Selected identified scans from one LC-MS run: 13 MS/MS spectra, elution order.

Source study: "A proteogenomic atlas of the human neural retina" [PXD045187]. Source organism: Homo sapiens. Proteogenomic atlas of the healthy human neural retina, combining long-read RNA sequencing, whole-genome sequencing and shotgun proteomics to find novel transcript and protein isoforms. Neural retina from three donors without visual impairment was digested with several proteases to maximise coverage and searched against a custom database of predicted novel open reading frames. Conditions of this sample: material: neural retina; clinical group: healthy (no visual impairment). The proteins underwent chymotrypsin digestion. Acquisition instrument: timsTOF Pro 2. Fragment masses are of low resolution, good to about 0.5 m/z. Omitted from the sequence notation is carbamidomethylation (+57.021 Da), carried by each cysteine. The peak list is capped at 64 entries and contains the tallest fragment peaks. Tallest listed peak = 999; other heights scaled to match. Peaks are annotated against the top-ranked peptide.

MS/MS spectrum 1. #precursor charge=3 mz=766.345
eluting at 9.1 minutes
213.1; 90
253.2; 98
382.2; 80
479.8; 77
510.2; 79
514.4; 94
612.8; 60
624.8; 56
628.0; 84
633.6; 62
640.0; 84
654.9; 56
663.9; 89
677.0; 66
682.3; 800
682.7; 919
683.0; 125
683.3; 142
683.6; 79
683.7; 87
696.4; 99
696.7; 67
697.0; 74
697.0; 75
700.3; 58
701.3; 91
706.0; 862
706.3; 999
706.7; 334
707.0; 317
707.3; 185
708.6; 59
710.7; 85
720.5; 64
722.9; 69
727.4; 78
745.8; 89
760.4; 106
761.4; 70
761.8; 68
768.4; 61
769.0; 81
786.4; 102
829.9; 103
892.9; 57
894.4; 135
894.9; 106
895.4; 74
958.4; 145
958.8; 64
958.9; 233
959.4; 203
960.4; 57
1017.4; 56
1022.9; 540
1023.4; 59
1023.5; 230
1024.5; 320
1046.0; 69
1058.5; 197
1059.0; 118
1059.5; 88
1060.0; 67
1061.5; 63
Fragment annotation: 253.2: y(2) | 382.2: y(3) | 510.2: y(4) | 514.4: b(4) | 786.4: b(13) 2+ | 829.9: b(14) 2+ | 894.4: b(15) 2+ | 958.9: b(16) 2+ | 1022.9: b(17) 2+ | 682.7: b(17) 3+ | 1058.5: b(18) 2+ | 706.3: b(18) 3+ | 760.4: precursor-H2O 3+
Likeliest peptide: RQKTQEEGEERAESEQEAY, 0.90
Intensity explained: 36%
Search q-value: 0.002
Precursor neutral mass: 2296.013 Da

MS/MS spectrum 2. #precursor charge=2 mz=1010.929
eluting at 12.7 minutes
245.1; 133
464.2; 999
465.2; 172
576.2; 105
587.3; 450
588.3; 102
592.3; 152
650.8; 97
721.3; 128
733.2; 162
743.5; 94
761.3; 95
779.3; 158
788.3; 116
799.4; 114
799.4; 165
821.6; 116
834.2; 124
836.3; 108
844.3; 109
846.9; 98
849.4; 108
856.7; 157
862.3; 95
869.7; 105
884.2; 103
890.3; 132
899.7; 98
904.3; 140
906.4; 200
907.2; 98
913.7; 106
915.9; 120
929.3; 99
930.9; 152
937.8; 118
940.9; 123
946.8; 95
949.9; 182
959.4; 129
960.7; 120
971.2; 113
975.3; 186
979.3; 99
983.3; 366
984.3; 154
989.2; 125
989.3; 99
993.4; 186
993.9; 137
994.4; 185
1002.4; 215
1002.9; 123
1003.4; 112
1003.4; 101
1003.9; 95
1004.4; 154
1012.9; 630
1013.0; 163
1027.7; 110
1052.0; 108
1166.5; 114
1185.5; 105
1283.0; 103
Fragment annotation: 464.2: y(5) | 592.3: y(6) | 721.3: y(7) | 836.3: y(8) | 587.3: b(6) | 799.4: b(8) | 1185.5: b(12) | 465.2: y(5) M+1 | 588.3: b(6) M+1
Likeliest peptide: NSKAGEPDGESLDEQPSSSS, 0.90
Intensity explained: 24%
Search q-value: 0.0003
Precursor neutral mass: 2019.843 Da
Termini: one end was not made by the enzyme

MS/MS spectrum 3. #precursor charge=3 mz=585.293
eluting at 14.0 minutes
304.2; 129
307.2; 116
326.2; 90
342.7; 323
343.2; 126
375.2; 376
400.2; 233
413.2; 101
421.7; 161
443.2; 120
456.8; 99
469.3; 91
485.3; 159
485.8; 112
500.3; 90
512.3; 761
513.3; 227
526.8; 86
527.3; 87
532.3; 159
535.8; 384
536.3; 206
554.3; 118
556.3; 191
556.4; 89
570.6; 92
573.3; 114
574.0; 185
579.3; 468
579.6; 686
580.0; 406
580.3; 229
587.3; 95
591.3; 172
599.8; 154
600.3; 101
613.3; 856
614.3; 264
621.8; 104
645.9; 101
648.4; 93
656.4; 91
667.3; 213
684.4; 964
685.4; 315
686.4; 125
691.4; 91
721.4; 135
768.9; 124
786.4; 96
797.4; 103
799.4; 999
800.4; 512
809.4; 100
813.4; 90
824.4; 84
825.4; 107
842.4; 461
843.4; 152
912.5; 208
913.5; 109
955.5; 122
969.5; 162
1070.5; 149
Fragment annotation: 304.2: y(2) | 375.2: y(3) | 512.3: y(4) | 613.3: y(5) | 307.2: y(5) 2+ | 799.4: y(7) | 912.5: y(8) | 456.8: y(8) 2+ | 969.5: y(9) | 485.3: y(9) 2+ | 599.8: y(11) 2+ | 768.9: y(14) 2+ | 797.4: y(15) 2+ | 443.2: b(4) | 556.3: b(5) | 842.4: b(8) | 421.7: b(8) 2+ | 955.5: b(9) | 621.8: b(12) 2+ | 824.4: b(8)-H2O | 469.3: b(9)-H2O 2+ | 342.7: b(6) 2+ or y(6) 2+ | 400.2: y(7) 2+ or y(11) 3+ | 526.8: b(10)-H2O 2+ or y(10)-H2O 2+ | 535.8: y(10) 2+ or b(10) 2+ | 656.4: y(12) 2+ or a(6) | 667.3: b(6)-NH3 or y(6)-NH3 | 684.4: y(6) or b(6) | 1070.5: y(10) or b(10) | 579.6: precursor-H2O 3+ | 513.3: y(4) M+1 | 614.3: y(5) M+1 | 800.4: y(7) M+1 | 843.4: b(8) M+1 | 913.5: y(8) M+1
Likeliest peptide: CGPKIQTGLDATHAER, 0.99
Intensity explained: 70%
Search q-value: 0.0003
Precursor neutral mass: 1752.857 Da
Termini: one end was not made by the enzyme

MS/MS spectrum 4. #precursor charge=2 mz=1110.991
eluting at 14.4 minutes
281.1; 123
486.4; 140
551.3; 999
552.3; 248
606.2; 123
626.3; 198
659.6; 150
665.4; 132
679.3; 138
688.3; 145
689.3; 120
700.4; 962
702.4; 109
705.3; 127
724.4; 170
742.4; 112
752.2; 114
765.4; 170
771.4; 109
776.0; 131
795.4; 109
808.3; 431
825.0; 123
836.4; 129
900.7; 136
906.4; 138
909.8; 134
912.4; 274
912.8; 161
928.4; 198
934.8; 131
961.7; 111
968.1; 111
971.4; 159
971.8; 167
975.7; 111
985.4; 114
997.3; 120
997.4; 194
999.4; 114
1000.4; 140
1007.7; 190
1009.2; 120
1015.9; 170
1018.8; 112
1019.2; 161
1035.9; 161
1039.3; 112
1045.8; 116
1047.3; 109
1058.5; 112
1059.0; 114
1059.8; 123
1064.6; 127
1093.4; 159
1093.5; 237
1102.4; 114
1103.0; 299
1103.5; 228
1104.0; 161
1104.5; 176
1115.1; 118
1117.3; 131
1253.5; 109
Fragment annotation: 551.3: y(6) | 679.3: y(7) | 808.3: y(8) | 997.4: y(20) 2+ | 700.4: b(7) | 912.4: b(9) | 486.4: a(5) | 552.3: y(6) M+1
Likeliest peptide: LNSKAGEPDGESLDEQPSSSSS, 0.90
Intensity explained: 30%
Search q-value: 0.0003
Precursor neutral mass: 2219.967 Da
Termini: one end was not made by the enzyme

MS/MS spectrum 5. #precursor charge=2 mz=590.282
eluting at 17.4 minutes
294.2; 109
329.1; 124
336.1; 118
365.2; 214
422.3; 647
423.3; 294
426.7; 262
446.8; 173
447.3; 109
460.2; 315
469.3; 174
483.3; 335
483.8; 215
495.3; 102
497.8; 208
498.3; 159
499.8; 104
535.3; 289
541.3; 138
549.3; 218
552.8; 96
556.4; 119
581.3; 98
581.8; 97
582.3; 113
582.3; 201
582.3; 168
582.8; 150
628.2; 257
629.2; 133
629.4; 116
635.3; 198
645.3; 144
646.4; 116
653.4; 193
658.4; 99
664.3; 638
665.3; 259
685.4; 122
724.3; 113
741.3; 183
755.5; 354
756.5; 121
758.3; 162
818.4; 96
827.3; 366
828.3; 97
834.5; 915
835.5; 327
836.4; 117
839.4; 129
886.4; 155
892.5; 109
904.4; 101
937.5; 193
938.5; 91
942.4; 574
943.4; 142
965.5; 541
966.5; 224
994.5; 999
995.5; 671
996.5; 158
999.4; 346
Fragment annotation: 294.2: y(2) | 365.2: y(3) | 422.3: y(4) | 535.3: y(5) | 834.5: y(8) | 994.5: y(9) | 497.8: y(9) 2+ | 645.3: b(6) | 758.3: b(7) | 886.4: b(9) | 329.1: b(3)-NH3 | 628.2: b(6)-NH3 | 741.3: b(7)-NH3 | 581.3: precursor-H2O 2+ | 629.2: b(6)-NH3 M+1 | 835.5: y(8) M+1 | 995.5: y(9) M+1
Likeliest peptide: GQCGNQIGAKF, 0.99
Intensity explained: 38%
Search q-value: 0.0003
Precursor neutral mass: 1178.549 Da
Termini: one end was not made by the enzyme

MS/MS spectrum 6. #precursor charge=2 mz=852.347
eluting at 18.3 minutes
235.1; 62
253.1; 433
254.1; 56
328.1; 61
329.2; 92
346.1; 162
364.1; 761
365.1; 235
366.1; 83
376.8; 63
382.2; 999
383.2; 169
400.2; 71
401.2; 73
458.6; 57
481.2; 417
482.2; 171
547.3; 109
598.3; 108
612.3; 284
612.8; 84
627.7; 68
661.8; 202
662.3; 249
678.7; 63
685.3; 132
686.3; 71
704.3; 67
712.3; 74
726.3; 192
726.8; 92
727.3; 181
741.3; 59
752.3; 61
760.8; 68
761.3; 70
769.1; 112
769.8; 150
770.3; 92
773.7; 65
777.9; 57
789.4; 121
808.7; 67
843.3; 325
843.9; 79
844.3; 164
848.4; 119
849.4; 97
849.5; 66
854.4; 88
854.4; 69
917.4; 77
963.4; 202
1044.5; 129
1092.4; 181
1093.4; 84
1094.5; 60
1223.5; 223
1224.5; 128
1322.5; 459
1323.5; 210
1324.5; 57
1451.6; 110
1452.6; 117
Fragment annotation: 253.1: y(2) | 382.2: y(3) | 481.2: y(4) | 612.3: y(5) | 741.3: y(6) | 752.3: y(12) 2+ | 329.2: b(3) | 400.2: b(4) | 685.3: b(6) | 848.4: b(7) | 963.4: b(8) | 1092.4: b(9) | 1223.5: b(10) | 1322.5: b(11) | 661.8: b(11) 2+ | 1451.6: b(12) | 726.3: b(12) 2+ | 769.8: b(13) 2+ | 235.1: y(2)-H2O | 364.1: y(3)-H2O | 843.3: precursor-H2O 2+ | 365.1: y(3)-H2O M+1 | 482.2: y(4) M+1 | 686.3: b(6) M+1 | 1093.4: b(9) M+1 | 1224.5: b(10) M+1 | 1323.5: b(11) M+1 | 1452.6: b(12) M+1
Likeliest peptide: AEQAERYDEMVESM[+15.9949], 0.99
Intensity explained: 66%
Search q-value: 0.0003
Precursor neutral mass: 1702.679 Da
Termini: one end was not made by the enzyme

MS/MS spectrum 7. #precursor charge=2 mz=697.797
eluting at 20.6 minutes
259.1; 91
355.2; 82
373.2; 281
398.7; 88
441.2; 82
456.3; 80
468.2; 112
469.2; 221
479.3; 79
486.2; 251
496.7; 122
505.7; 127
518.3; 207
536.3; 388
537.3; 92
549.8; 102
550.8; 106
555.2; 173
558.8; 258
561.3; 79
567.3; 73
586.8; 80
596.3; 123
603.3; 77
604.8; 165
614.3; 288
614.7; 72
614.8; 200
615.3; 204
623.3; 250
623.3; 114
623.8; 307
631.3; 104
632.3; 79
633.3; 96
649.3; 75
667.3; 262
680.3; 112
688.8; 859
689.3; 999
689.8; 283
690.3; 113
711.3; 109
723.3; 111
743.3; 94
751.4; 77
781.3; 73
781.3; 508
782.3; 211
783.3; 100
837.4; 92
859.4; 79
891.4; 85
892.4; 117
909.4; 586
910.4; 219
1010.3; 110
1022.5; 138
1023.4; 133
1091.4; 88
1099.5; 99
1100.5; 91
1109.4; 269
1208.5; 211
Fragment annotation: 536.3: y(4) | 667.3: y(5) | 781.3: y(6) | 909.4: y(7) | 1022.5: y(8) | 373.2: b(3) | 486.2: b(4) | 614.3: b(5) | 859.4: b(7) | 518.3: y(4)-H2O | 649.3: y(5)-H2O | 891.4: y(7)-H2O | 892.4: y(7)-NH3 | 567.3: y(9)-H2O 2+ | 355.2: b(3)-H2O | 468.2: b(4)-H2O | 469.2: b(4)-NH3 | 596.3: b(5)-H2O | 711.3: b(6)-NH3 | 1099.5: b(9)-NH3 | 688.8: precursor-H2O 2+ | 537.3: y(4) M+1 | 782.3: y(6) M+1 | 910.4: y(7) M+1
Likeliest peptide: QDEIQNMKEEM, 0.99
Intensity explained: 47%
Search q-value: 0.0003
Precursor neutral mass: 1393.579 Da
Termini: one end was not made by the enzyme

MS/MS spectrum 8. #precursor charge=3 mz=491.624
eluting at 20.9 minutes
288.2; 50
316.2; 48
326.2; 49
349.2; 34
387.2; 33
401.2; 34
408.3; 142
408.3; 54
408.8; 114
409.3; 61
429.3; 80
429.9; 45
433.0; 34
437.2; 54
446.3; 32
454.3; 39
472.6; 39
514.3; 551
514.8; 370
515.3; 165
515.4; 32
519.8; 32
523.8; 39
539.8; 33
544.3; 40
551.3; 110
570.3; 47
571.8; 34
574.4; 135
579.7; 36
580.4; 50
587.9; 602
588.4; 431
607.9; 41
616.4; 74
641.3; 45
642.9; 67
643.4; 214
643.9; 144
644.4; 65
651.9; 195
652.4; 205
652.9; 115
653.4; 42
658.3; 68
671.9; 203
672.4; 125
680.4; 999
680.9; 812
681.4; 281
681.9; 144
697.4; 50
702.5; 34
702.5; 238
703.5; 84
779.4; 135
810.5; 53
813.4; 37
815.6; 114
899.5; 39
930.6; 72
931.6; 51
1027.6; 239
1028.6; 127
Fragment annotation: 574.4: y(5) | 702.5: y(6) | 815.6: y(7) | 408.3: y(7) 2+ | 930.6: y(8) | 1027.6: y(9) | 514.3: y(9) 2+ | 587.9: y(10) 2+ | 651.9: y(11) 2+ | 680.4: y(12) 2+ | 446.3: b(4) | 658.3: b(6) | 899.5: b(8) | 571.8: b(10) 2+ | 703.5: y(6) M+1 | 931.6: y(8) M+1 | 1028.6: y(9) M+1
Likeliest peptide: LGQFPDIKSRIAK, 0.99
Intensity explained: 42%
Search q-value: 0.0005
Precursor neutral mass: 1471.850 Da
Termini: one end was not made by the enzyme

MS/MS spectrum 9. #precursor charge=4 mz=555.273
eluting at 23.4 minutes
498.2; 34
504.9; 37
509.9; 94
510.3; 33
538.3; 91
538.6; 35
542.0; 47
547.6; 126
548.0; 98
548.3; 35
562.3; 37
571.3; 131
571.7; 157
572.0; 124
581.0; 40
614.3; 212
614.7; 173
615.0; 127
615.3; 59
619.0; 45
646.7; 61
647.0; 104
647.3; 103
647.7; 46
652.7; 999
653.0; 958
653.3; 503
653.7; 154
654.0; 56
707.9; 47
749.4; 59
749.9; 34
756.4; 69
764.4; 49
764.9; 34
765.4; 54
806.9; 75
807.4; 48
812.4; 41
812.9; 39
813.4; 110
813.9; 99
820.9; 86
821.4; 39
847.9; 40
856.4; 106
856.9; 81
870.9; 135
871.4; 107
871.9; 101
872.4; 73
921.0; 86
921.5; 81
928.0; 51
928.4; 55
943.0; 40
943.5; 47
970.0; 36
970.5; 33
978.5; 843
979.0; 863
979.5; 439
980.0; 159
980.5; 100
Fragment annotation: 653.0: y(11) 2+ | 572.0: b(10) 2+ | 820.9: b(14) 2+ | 856.4: b(15) 2+ | 921.0: b(16) 2+ | 979.0: b(17) 2+
Likeliest peptide: TNDKARVEVERDNLAEDIM, 0.85
Intensity explained: 24%
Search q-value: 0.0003
Precursor neutral mass: 2217.063 Da
Termini: one end was not made by the enzyme

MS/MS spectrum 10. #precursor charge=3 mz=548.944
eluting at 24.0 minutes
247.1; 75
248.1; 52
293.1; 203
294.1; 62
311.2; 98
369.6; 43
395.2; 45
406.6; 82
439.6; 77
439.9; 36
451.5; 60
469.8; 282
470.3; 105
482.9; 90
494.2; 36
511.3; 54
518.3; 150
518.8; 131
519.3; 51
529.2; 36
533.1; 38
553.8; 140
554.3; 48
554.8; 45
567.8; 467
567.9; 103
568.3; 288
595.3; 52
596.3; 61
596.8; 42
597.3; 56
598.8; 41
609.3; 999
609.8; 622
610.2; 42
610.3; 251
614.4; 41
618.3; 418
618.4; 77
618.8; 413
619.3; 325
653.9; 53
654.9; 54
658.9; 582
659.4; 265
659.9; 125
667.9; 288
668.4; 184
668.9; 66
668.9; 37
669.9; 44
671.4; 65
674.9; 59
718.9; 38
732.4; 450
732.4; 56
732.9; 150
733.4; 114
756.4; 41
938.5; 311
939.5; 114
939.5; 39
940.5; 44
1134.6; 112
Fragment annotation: 311.2: y(2) | 511.3: y(4) | 494.2: b(4) | 595.3: b(5) | 938.5: b(8) | 469.8: b(8) 2+ | 518.3: b(9) 2+ | 1134.6: b(10) | 567.8: b(10) 2+ | 618.3: b(11) 2+ | 667.9: b(12) 2+ | 732.4: b(13) 2+ | 293.1: y(2)-H2O | 609.3: b(11)-H2O 2+ | 658.9: b(12)-H2O 2+ | 939.5: b(8) M+1
Likeliest peptide: SHRLTVEDPVTVEY, 0.99
Intensity explained: 48%
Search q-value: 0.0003
Precursor neutral mass: 1643.810 Da
Termini: one end was not made by the enzyme

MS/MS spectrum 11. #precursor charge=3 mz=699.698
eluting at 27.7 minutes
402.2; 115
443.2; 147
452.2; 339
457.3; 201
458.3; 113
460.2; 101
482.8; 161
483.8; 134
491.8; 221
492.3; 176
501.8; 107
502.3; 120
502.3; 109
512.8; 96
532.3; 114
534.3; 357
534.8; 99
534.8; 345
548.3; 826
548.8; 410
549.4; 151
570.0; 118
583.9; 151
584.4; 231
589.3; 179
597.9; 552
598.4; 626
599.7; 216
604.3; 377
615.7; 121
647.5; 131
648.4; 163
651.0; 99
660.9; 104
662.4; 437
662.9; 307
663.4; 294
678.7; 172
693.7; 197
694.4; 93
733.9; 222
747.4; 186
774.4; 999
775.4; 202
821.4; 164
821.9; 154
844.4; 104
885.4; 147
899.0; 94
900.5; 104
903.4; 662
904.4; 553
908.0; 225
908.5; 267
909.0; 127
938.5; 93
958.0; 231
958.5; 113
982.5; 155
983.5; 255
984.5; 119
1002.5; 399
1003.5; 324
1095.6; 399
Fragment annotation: 457.3: y(4) | 604.3: y(5) | 774.4: y(7) | 903.4: y(8) | 452.2: y(8) 2+ | 1002.5: y(9) | 501.8: y(9) 2+ | 982.5: b(9) | 491.8: b(9) 2+ | 1095.6: b(10) | 548.3: b(10) 2+ | 597.9: b(11) 2+ | 662.4: b(12) 2+ | 747.4: b(14) 2+ | 885.4: y(8)-H2O | 532.3: b(5)-NH3 | 908.5: b(8)-NH3 | 693.7: precursor-H2O 3+ | 775.4: y(7) M+1 | 1003.5: y(9) M+1
Likeliest peptide: AKVIHDNFGIVEGLM[+15.9949]TTVH, 0.90
Intensity explained: 46%
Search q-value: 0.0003
Precursor neutral mass: 2096.072 Da
Termini: one end was not made by the enzyme

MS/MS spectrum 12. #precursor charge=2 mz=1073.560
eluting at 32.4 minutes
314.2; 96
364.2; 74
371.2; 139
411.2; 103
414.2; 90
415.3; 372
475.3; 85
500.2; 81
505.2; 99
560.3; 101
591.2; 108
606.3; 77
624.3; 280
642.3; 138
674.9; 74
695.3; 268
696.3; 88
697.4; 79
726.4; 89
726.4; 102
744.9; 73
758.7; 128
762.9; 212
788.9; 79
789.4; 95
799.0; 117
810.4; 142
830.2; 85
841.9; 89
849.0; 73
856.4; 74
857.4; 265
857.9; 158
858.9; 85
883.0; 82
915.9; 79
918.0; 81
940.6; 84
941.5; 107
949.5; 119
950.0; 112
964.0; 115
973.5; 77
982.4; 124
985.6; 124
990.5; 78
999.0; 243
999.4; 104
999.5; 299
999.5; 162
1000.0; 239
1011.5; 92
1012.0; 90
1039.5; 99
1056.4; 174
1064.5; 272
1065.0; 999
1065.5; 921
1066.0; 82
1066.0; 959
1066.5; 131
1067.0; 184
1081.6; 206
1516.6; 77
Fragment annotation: 624.3: y(5) | 695.3: y(6) | 1065.5: y(10) | 314.2: b(4) | 1081.6: b(11) | 726.4: b(15) 2+ | 949.5: b(19) 2+ | 999.0: b(20) 2+ | 606.3: y(5)-H2O | 414.2: a(5) | 810.4: y(7) or b(8) | 1065.0: precursor-H2O 2+ | 696.3: y(6) M+1
Likeliest peptide: QGGAKRVIISAPSADAPMFVM, 0.90
Intensity explained: 34%
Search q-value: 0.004
Precursor neutral mass: 2145.105 Da
Termini: one end was not made by the enzyme

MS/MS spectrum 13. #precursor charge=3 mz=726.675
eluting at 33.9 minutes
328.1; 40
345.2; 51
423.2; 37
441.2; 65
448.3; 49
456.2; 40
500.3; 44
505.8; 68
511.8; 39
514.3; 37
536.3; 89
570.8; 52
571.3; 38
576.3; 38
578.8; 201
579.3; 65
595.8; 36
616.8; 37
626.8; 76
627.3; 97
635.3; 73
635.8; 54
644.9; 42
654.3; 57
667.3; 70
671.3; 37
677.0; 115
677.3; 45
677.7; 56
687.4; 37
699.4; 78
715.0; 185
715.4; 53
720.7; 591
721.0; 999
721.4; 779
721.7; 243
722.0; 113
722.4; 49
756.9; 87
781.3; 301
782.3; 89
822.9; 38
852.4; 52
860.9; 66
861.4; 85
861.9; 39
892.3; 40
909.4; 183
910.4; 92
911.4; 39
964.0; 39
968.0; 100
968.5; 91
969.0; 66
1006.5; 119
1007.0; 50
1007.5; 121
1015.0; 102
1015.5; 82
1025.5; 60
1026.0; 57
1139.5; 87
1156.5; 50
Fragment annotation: 536.3: y(4) | 667.3: y(5) | 781.3: y(6) | 909.4: y(7) | 576.3: y(9) 2+ | 860.9: y(14) 2+ | 968.0: y(16) 2+ | 1025.5: y(17) 2+ | 345.2: b(3) | 671.3: b(6) | 514.3: b(9) 2+ | 1156.5: b(10) | 578.8: b(10) 2+ | 635.3: b(11) 2+ | 699.4: b(12) 2+ | 1015.0: b(17) 2+ | 677.0: b(17) 3+ | 892.3: y(7)-NH3 | 328.1: b(3)-NH3 | 441.2: b(4)-NH3 | 654.3: b(6)-NH3 | 1139.5: b(10)-NH3 | 1006.5: b(17)-NH3 2+ or b(17)-H2O 2+ | 721.0: precursor-H2O 3+ | 782.3: y(6) M+1 | 910.4: y(7) M+1
Likeliest peptide: QDTIGRLQDEIQNMKEEM, 0.99
Intensity explained: 46%
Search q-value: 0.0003
Precursor neutral mass: 2177.003 Da
Termini: one end was not made by the enzyme